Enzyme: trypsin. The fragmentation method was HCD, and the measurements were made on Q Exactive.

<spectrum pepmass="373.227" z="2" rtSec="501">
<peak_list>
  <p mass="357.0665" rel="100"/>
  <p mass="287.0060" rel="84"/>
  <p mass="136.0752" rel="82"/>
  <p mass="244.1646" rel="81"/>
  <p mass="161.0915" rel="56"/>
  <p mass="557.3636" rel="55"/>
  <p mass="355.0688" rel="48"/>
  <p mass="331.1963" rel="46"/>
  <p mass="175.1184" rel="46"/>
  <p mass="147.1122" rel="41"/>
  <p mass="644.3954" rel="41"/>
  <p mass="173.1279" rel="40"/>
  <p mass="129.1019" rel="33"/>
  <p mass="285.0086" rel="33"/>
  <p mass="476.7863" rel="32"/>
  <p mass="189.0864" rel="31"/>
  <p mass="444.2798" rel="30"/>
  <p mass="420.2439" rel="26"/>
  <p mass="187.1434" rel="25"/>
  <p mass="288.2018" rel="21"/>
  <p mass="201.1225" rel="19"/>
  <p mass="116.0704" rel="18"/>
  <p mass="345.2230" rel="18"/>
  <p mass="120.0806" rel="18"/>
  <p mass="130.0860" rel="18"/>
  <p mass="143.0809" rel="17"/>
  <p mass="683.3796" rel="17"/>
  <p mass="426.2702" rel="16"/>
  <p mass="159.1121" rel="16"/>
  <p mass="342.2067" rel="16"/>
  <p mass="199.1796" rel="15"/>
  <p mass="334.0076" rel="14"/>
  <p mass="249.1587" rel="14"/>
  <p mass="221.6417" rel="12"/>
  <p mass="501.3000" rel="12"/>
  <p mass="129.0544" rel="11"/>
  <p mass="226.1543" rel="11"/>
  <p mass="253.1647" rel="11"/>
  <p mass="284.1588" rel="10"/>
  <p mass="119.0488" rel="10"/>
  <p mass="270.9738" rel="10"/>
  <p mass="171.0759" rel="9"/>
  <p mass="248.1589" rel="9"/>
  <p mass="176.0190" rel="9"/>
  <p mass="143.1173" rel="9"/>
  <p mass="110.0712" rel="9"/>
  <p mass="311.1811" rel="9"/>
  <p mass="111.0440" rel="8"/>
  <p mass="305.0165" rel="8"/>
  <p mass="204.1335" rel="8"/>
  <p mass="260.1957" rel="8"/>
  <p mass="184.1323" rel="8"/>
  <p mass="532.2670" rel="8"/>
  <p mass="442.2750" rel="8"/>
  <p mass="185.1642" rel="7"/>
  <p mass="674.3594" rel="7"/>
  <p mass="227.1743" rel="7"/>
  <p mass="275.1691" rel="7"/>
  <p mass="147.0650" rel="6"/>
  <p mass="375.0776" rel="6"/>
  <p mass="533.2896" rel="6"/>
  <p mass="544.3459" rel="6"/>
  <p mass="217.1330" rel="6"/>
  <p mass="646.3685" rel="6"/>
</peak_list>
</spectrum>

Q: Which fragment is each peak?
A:
| m/z | ion |
|---|---|
| 244.1646 | y2 |
| 161.0915 | a2 |
| 557.3636 | y5 |
| 331.1963 | y3 |
| 147.1122 | y1 |
| 644.3954 | y6 |
| 129.1019 | y1-H2O |
| 189.0864 | b2 |
| 444.2798 | y4 |
| 130.0860 | y1-NH3 |
| 426.2702 | y4-H2O |
| 226.1543 | y2-H2O |
| 284.1588 | b3-H2O |
| 171.0759 | b2-H2O |

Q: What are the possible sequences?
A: TSLLSPK - firm, 99%
Probable second peptide in the scan: YIRPSGPGIR (3+, m/z 372.55): y1 175.1184, y2 288.2018, y3 345.2230, y4 442.2750, b6 674.3594, y7 683.3796